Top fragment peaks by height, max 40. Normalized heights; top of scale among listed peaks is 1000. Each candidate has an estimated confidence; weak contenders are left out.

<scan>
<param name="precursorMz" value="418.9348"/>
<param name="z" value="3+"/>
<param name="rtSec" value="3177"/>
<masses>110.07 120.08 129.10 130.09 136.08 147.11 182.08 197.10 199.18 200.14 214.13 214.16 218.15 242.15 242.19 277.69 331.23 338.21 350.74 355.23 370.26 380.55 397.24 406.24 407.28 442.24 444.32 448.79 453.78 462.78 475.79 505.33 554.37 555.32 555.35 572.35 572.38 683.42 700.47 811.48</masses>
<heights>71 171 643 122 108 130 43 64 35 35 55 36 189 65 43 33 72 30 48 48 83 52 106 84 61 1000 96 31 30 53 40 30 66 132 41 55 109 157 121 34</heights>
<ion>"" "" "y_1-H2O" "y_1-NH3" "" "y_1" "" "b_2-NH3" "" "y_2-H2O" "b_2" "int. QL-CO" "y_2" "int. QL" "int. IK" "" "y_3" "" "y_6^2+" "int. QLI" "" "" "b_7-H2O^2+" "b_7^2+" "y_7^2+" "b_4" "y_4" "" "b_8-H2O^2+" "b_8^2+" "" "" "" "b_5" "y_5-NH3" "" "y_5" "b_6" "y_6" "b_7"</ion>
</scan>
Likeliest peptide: GRIDIKQLIAK 99%
PTMs: none
Molecular formula: C56H103N17O15
Monoisotopic mass: 1253.7820 Da
Intensity explained: 81%
Cleavages seen: 8 of 10
Protein: Sterol O-acyltransferase 1 (SOAT1, P35610)
Location: 40-50

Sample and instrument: In terms of species, the sample is from Homo sapiens. Sample conditions: extract: HLA-I bound peptides (immunoprecipitation). Peptides analyzed as is, no protease digest. Run on Orbitrap Fusion Lumos, fragmented with HCD.